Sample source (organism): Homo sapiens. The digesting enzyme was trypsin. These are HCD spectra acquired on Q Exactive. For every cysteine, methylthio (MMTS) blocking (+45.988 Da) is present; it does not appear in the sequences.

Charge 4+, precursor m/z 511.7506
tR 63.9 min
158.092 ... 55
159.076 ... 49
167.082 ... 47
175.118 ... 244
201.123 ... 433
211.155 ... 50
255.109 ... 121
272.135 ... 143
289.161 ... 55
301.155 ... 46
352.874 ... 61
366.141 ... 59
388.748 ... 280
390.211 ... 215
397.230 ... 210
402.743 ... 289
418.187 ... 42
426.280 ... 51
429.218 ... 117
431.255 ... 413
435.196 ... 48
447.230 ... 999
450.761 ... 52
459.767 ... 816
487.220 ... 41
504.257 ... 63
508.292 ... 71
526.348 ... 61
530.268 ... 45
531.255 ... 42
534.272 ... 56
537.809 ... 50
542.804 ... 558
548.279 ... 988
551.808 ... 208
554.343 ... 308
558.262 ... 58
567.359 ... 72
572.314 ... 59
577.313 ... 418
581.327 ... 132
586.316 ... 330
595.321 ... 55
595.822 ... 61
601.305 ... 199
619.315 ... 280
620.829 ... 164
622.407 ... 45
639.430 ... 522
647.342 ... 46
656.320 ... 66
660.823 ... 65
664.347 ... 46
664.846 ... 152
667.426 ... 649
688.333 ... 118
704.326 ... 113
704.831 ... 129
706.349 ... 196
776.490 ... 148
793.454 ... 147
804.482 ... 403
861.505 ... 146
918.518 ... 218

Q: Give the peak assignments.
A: 175.118: y1 | 289.161: y2 | 390.211: y3 | 447.230: y4 | 548.279: y5 | 619.315: y6 | 706.349: y7 | 426.280: b4 | 554.343: b5 | 667.426: b6 | 804.482: b7 | 402.743: b7(2+) | 861.505: b8 | 431.255: b8(2+) | 918.518: b9 | 459.767: b9(2+) | 508.292: b10(2+) | 551.808: b11(2+) | 595.321: b12(2+) | 158.092: y1-17 | 272.135: y2-17 | 429.218: y4-18 | 530.268: y5-18 | 531.255: y5-17 | 601.305: y6-18 | 301.155: y6-18(2+) | 688.333: y7-18 | 450.761: b9-18(2+) | 542.804: b11-18(2+) | 586.316: b12-18(2+) | 660.823: b13-18(2+) | 704.326: b14-18(2+) | 704.831: b14-17(2+) | 526.348: a5 | 639.430: a6 | 776.490: a7 | 159.076: int SA | 595.822: b12(2+)+i

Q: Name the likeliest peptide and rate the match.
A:
- RVLGQLHGGPSSCSATGTNR, high

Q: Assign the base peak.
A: m/z 447.230, ion y4, the last 4 residues (GTNR), charge 1+.

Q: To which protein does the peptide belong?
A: Protease 1 (P15636, Achromobacter lyticus), residues 409 to 428.

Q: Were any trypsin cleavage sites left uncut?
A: Cleavage was missed after R1, for a total of 1.

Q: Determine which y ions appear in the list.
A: y1, y2, y3, y4, y5, y6 and y7.